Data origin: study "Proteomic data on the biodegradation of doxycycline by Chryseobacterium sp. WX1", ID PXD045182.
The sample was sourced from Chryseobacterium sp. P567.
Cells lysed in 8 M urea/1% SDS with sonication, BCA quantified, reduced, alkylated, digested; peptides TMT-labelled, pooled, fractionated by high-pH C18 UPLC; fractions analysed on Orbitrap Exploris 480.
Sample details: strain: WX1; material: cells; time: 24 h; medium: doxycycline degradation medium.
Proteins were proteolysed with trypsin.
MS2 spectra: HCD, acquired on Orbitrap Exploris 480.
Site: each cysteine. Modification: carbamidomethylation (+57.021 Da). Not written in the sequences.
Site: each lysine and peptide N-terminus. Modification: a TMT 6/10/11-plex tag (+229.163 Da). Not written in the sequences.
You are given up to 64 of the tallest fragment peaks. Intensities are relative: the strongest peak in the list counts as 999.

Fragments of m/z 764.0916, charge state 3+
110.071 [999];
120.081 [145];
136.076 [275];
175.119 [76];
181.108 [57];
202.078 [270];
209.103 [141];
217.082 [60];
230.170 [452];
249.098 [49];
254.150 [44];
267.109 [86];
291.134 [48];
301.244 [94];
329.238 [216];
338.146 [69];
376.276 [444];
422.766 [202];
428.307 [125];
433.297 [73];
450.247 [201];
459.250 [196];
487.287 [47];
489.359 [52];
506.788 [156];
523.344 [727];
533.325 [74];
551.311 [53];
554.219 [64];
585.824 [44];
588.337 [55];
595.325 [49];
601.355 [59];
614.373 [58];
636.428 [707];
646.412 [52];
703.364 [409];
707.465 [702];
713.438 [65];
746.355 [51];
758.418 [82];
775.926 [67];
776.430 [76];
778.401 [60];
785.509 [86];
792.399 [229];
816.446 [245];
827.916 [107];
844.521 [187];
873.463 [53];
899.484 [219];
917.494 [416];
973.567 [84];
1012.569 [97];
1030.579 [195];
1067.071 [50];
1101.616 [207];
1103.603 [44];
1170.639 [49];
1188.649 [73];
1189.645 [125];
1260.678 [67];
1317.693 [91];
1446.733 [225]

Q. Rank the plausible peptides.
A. VVCDLTLASEEHAIFK (prob. 99%)

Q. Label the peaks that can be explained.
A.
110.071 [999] immonium H;
120.081 [145] immonium F;
136.076 [275] unknown;
175.119 [76] unknown;
181.108 [57] HA-CO internal;
202.078 [270] unknown;
209.103 [141] HA internal;
217.082 [60] SE internal;
230.170 [452] tag ion;
249.098 [49] EH-H2O internal;
254.150 [44] unknown;
267.109 [86] EH internal;
291.134 [48] unknown;
301.244 [94] a1;
329.238 [216] b1;
338.146 [69] EHA internal;
376.276 [444] y1;
422.766 [202] y5++;
428.307 [125] b2;
433.297 [73] unknown;
450.247 [201] unknown;
459.250 [196] unknown;
487.287 [47] y6++;
489.359 [52] unknown;
506.788 [156] unknown;
523.344 [727] y2;
533.325 [74] unknown;
551.311 [53] unknown;
554.219 [64] unknown;
585.824 [44] unknown;
588.337 [55] b3;
595.325 [49] y8++;
601.355 [59] unknown;
614.373 [58] unknown;
636.428 [707] y3;
646.412 [52] unknown;
703.364 [409] b4;
707.465 [702] y4;
713.438 [65] unknown;
746.355 [51] unknown;
758.418 [82] parent-NH3+++;
775.926 [67] unknown;
776.430 [76] unknown;
778.401 [60] unknown;
785.509 [86] unknown;
792.399 [229] b12++;
816.446 [245] b5;
827.916 [107] b13++;
844.521 [187] y5;
873.463 [53] unknown;
899.484 [219] b6-H2O;
917.494 [416] b6;
973.567 [84] y6;
1012.569 [97] b7-H2O;
1030.579 [195] b7;
1067.071 [50] unknown;
1101.616 [207] b8;
1103.603 [44] unknown;
1170.639 [49] b9-H2O;
1188.649 [73] b9;
1189.645 [125] y8;
1260.678 [67] y9;
1317.693 [91] b10;
1446.733 [225] b11

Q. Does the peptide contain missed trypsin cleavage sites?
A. No, none.

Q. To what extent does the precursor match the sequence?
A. We calculate m/z 764.0888, so the error is +3.7 ppm.

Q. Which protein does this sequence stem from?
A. 1,4-dihydroxy-2-naphthoyl-CoA synthase (menB, A0A1Z3W0P2, Chryseobacterium indologenes), residues 131 to 146; number of other genes with the same peptide: 1.

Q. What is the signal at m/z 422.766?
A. m/z 422.766 is labelled y5++, which refers to the last 5 residues (HAIFK), charge 2+.